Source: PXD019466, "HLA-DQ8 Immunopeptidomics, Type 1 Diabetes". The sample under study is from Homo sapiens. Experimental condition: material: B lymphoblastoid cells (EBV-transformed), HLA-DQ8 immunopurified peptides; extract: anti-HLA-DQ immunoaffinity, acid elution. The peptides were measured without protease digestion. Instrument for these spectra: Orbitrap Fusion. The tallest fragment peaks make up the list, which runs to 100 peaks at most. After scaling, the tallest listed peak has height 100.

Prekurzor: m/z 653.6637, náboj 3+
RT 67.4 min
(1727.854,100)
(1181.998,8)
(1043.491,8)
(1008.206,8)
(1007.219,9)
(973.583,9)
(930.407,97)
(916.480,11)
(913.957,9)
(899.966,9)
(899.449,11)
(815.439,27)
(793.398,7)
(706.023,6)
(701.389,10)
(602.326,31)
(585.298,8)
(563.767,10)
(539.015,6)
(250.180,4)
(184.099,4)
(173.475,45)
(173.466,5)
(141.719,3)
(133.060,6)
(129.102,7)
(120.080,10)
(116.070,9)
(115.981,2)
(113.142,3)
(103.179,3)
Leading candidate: FNRYSFDITNVVRDVN (highly likely)
PTMs: none
Elemental formula: C87H131N25O27
Theoretical neutral mass: 1957.9646 Da
Bond coverage: 7 of 15
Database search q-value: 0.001
Protein match: Beta-mannosidase (MANBA, O00462)
Position in protein: 123-138
Measured neutral mass: 1957.969 Da
Ion assignments: y1 = 133.060, y5 = 602.326, y6 = 701.389, y7 = 815.439, y8 = 916.480, b7 = 930.407, b8 = 1043.491, b14 = 1727.854, b15²⁺ = 913.957, y5-NH3 = 585.298, y8-NH3 = 899.449, b9-H2O²⁺ = 563.767, imm(F) = 120.080